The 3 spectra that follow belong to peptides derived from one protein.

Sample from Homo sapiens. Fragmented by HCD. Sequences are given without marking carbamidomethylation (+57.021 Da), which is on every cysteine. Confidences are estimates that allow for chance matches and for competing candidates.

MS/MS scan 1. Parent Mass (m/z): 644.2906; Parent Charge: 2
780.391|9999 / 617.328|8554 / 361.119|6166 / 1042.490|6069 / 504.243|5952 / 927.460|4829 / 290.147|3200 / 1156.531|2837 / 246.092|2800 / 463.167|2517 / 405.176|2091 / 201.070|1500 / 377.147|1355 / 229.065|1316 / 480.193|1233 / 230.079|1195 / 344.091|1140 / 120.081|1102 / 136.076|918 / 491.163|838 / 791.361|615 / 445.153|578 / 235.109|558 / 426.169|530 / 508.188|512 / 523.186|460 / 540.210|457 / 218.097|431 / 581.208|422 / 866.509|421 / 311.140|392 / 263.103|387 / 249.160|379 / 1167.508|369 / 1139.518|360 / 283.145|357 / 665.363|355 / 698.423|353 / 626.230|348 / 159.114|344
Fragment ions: y2 +RD (290.147), y3 +D (405.176), y4 +V (504.243), y5 +I (617.328), y6 +Y (780.391), y7 +F (927.460), y8 +D (1042.490), y9 +N (1156.531), b2 +MN (246.092), b3 +D (361.119), b4 +F (508.188), b2-NH3 (229.065), b3-NH3 (344.091), b4-NH3 (491.163), a2 (218.097), a4 (480.193), internal ND (230.079), internal DF-CO (235.109), internal DF (263.103), internal FY-CO (283.145), internal FY (311.140), internal NDF (377.147), internal DFY (426.169), internal NDFY (540.210), imm. F (120.081), imm. Y (136.076)
Possible identities:
* MNDFYIVDRD [0.99]

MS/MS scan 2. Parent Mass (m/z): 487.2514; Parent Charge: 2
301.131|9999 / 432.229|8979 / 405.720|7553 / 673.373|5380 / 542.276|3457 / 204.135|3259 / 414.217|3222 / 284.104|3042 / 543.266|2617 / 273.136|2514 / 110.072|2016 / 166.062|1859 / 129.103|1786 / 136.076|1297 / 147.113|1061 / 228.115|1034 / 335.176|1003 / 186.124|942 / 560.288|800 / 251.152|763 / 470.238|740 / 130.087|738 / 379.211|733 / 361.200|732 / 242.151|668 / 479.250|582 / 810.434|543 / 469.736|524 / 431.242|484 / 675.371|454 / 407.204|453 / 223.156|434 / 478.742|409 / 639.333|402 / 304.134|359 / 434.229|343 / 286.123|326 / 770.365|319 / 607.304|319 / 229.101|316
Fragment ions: y1 +K (147.113), y2 +G (204.135), y3 +M (335.176), y4 +P (432.229), y5 +Q (560.288), y6 +L (673.373), y7 +H (810.434), y7++ (405.720), b2 +YH (301.131), b3 +L (414.217), b4 +Q (542.276), b5 +P (639.333), b6 +M (770.365), y1-H2O (129.103), y1-NH3 (130.087), y2-H2O (186.124), y5-NH3 (543.266), a2 (273.136), parent-NH3++ (478.742), internal HL-CO (223.156), internal PM (229.101), internal LQ (242.151), internal HL (251.152), internal PMG (286.123), internal HLQ (379.211), imm. H (110.072), imm. Y (136.076)
Possible identities:
* YHLQPMGK [0.99]

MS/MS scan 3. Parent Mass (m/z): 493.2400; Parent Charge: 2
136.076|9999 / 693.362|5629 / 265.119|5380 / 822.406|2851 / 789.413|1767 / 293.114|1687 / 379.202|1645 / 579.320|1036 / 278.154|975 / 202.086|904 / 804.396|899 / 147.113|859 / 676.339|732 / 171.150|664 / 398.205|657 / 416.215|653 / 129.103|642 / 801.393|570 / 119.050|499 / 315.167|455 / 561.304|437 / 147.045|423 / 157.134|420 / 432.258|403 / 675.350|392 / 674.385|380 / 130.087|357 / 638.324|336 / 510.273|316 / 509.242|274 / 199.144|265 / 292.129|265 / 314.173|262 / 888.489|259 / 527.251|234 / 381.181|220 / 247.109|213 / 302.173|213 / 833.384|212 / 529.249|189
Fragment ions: y1 +K (147.113), y2 +M (278.154), y3 +T (379.202), y5 +SL (579.320), y6 +N (693.362), y7 +E (822.406), b2 +YE (293.114), y1-H2O (129.103), y1-NH3 (130.087), y5-H2O (561.304), y6-H2O (675.350), y6-NH3 (676.339), y7-H2O (804.396), a2 (265.119), internal SLT (302.173), internal NSL (315.167), internal NSLT (416.215), imm. Y (136.076)
Possible identities:
* YENSLTMK [0.99]

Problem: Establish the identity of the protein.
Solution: Anoctamin-6 (ANO6, Q4KMQ2).

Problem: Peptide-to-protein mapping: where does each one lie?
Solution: MNDFYIVDRD (191-200), YENSLTMK (546-553), YHLQPMGK (653-660).

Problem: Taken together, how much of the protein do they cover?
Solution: 3% coverage, from 26 of 910 residues.